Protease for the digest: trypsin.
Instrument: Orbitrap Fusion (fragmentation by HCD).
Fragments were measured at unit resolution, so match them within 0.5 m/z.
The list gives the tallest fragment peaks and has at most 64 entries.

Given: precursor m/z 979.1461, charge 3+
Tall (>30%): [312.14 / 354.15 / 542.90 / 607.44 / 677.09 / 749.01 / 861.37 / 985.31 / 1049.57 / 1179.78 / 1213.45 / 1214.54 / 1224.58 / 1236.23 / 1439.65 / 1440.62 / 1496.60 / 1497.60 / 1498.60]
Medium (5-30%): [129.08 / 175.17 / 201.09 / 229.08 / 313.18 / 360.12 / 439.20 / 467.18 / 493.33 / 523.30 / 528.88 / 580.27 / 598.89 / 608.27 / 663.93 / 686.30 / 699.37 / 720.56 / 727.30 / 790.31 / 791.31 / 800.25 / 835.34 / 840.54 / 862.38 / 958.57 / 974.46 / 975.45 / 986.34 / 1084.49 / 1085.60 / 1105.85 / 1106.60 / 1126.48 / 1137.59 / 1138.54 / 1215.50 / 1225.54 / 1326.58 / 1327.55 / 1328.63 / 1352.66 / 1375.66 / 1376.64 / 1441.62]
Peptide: DRPM(+15.99)AVNGQVEILPMMYLALSYDHR
Conf.: high, 99%
Runners-up: n/a
Modifications: oxidation on M4; Elemental formula: C128H203N35O38S3; Bonds covered: 14 of 24
Assigned peaks: 175.17 (y1), 312.14 (y2), 677.09 (y5), 790.31 (y6), 861.37 (y7), 974.46 (y8), 1137.59 (y9), 1496.60 (y12), 749.01 (y12++), 686.30 (b6), 800.25 (b7), 985.31 (b9), 493.33 (b9++), 1084.49 (b10), 542.90 (b10++), 1213.45 (b11), 607.44 (b11++), 1326.58 (b12), 663.93 (b12++), 1439.65 (b13), 720.56 (b13++), 791.31 (y6 13C), 975.45 (y8 13C), 986.34 (b9 13C), 1085.60 (b10 13C), 1138.54 (y9 13C), 1214.54 (b11 13C), 1327.55 (b12 13C), 1440.62 (b13 13C)